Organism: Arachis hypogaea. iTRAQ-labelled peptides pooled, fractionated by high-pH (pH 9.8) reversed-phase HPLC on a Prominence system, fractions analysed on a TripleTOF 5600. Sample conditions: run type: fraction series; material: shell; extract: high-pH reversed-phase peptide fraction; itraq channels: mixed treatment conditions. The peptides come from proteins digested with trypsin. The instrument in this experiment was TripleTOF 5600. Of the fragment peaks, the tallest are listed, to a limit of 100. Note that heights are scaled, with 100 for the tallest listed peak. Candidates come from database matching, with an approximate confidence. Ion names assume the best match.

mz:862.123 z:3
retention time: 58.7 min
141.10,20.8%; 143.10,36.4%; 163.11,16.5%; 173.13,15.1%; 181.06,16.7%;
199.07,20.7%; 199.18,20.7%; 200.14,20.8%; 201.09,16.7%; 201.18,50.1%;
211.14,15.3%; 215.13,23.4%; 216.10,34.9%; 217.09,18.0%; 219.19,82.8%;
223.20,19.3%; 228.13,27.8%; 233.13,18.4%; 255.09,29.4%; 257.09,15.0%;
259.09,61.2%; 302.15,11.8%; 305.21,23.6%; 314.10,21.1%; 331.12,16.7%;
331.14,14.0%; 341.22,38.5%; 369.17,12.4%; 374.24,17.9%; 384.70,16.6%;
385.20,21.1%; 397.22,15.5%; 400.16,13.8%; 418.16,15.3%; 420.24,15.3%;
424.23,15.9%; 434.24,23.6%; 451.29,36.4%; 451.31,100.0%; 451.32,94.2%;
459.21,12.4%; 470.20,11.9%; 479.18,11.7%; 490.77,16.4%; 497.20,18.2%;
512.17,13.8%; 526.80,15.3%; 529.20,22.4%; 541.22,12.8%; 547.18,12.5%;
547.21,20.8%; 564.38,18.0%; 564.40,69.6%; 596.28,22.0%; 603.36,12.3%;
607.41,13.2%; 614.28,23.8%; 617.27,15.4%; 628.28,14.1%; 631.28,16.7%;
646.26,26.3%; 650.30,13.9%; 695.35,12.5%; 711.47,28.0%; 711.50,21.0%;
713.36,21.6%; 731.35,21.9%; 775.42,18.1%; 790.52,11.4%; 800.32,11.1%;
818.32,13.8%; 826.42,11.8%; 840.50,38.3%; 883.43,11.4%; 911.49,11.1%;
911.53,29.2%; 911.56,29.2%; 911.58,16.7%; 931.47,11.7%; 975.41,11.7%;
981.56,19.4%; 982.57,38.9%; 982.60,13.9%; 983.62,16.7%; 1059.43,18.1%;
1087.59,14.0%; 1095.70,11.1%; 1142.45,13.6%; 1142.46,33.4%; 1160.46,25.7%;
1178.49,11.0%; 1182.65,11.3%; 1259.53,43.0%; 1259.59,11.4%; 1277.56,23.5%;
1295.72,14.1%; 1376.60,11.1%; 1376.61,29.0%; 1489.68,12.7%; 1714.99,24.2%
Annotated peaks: y1 (451.32) | y2 (564.40) | y3 (711.47) | y4 (840.50) | y5 (911.56) | y6 (982.60) | b2 (216.10) | b3 (331.12) | b4 (418.16) | b6 (646.26) | b8 (818.32) | b12 (1178.49) | b13 (1277.56) | b14 (1376.61) | b15 (1489.68) | b2-NH3 (199.07) | b3-NH3 (314.10) | b5-H2O (529.20) | b8-H2O (800.32) | b11-H2O (1059.43) | b12-H2O (1160.46) | b13-H2O (1259.53)
Best hit: SQDSEVGDGTTTVVLLAAEFLK(+304.21) [high, 99%]
Modifications: an iTRAQ 8-plex tag on K22
Formula: C106[13C]7H186N27[15N]O40
Monoisotopic mass: 2583.3586 Da
Explained intensity: 28%